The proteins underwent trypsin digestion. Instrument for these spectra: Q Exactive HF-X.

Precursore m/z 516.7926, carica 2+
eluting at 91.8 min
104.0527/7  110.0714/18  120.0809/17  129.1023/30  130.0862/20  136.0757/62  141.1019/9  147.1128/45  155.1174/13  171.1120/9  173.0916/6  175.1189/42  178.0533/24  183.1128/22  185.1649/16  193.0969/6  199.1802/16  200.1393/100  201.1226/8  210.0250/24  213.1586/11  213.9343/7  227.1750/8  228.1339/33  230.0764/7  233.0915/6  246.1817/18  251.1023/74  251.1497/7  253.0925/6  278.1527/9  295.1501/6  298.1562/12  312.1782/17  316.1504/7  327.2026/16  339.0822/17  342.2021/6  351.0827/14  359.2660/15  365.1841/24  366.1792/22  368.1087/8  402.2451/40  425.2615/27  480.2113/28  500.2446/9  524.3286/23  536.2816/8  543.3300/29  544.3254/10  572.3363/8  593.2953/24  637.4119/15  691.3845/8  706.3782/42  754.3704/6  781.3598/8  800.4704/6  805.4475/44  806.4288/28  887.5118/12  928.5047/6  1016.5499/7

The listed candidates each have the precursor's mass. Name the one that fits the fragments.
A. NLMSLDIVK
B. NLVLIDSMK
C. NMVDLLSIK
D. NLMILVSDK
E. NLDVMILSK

Choice B, NLVLIDSMK. Tally of matched b and y ions: 5 for A, 9 for B, 1 for C, 3 for D and 3 for E.

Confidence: 0.99
Ions assigned: imm M 104.0527 | y1-H2O 129.1023 | y1-NH3 130.0862 | y1 147.1128 | a2 200.1393 | b2 228.1339 | y2 278.1527 | int(IDS) 316.1504 | b3 327.2026 | int(LID) 342.2021 | y3 365.1841 | y4 480.2113 | y5 593.2953 | y6 706.3782 | y7 805.4475